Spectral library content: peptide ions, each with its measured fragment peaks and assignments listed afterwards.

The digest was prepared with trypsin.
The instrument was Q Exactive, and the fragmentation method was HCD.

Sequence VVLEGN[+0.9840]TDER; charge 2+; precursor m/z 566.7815
101.072; 109
102.056; 171 <immonium E>
110.072; 313
112.088; 42 <immonium R-NH3>
120.081; 166
122.097; 67
129.066; 83
129.103; 369
130.050; 52
130.087; 96
133.043; 143
136.076; 318
141.102; 55
143.118; 58
147.077; 44
147.113; 148
150.128; 132
155.082; 71
157.134; 48
158.093; 45 <y1-NH3>
159.077; 55
159.113; 42
168.139; 105
169.098; 53
171.150; 1000 <a2>
173.092; 45
173.129; 104
175.120; 315 <y1>
179.049; 123
179.155; 136
183.113; 47
185.093; 64
185.165; 99 <internal VL-CO>
187.108; 60
193.098; 51
197.129; 44
199.145; 734 <b2>
201.124; 97
212.103; 43
213.160; 54 <internal VL>
215.140; 228 <internal LE-CO>
229.118; 55
240.098; 67
241.082; 46
243.134; 165 <internal LE>
244.129; 46
244.165; 80
258.109; 45
259.094; 42
304.162; 430 <y2>
312.229; 76 <b3>
335.676; 49
354.714; 41
411.248; 65
520.237; 168 <y4>
611.365; 53
670.344; 70
692.286; 541 <y6>
708.421; 49
803.318; 53 <y7-H2O>
805.386; 41
821.329; 417 <y7>
934.414; 769 <y8>
1033.486; 62 <y9>
Reliability: 98%